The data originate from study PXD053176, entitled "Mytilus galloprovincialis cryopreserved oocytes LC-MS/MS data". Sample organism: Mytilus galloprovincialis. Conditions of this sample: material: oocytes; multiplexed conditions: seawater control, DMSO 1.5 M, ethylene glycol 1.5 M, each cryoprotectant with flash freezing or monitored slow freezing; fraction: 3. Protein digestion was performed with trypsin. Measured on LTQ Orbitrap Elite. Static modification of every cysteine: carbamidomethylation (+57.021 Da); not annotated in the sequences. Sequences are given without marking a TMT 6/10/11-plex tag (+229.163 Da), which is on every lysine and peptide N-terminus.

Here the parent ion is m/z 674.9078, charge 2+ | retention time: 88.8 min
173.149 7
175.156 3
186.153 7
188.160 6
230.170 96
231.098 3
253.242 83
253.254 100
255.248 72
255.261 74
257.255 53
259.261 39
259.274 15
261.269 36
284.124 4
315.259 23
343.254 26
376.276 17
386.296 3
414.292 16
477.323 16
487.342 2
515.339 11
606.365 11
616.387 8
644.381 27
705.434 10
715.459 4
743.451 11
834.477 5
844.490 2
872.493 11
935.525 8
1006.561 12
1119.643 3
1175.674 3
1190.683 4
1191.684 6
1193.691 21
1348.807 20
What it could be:
1. LATEVETK | 0.99
Modifications: only the fixed ones; Chemical formula: C54[13C]8H107N11[15N]2O19; Calculated monoisotopic mass: 1347.8015 Da; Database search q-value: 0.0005; Taxon: Mytilus galloprovincialis; Measured neutral mass: 1347.801 Da; Order taken from the database: none
Peak identities:
* 230.170 = whole tag
* 315.259 = a1
* 343.254 = b1
* 376.276 = y1
* 386.296 = a2
* 414.292 = b2
* 477.323 = y2
* 487.342 = a3
* 515.339 = b3
* 606.365 = y3
* 616.387 = a4
* 644.381 = b4
* 705.434 = y4
* 715.459 = a5
* 743.451 = b5
* 834.477 = y5
* 872.493 = b6
* 935.525 = y6
* 1006.561 = y7
* 1348.807 = prec